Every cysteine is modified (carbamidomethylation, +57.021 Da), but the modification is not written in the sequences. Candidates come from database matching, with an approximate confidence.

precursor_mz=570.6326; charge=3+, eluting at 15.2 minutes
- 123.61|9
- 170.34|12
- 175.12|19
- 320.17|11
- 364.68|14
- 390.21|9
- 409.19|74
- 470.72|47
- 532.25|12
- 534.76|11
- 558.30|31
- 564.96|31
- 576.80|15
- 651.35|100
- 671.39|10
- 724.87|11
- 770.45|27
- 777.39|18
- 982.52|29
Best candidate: RHDYRPDVIPAQSR
Probability: 0.99
Modifications: none | Precursor mass error: +0.1 ppm | Explained intensity: 91% | Stretches of unproven order: H2-D3, Y4-R5, P6-D7, P10-A11
Assigned peaks:
- y1, 175.12
- b5(2+), 364.68
- y3, 390.21
- b3, 409.19
- b7(2+), 470.72
- internal-DYRP, 532.25
- y5, 558.30
- p-17(3+), 564.96
- b9(2+), 576.80
- y11(2+), 651.35
- y6, 671.39
- b12(2+), 724.87
- y7, 770.45
- y13(2+), 777.39
- y9, 982.52

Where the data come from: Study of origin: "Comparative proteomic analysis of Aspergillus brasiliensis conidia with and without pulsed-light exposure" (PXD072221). Source species: Aspergillus brasiliensis CBS 101740. Sample conditions: strain: CBS 101740; material: conidia; treatment: pulsed light; dose: 1.24 J/cm2. Enzymatic digestion was performed using trypsin. Which instrument? Q Exactive HF.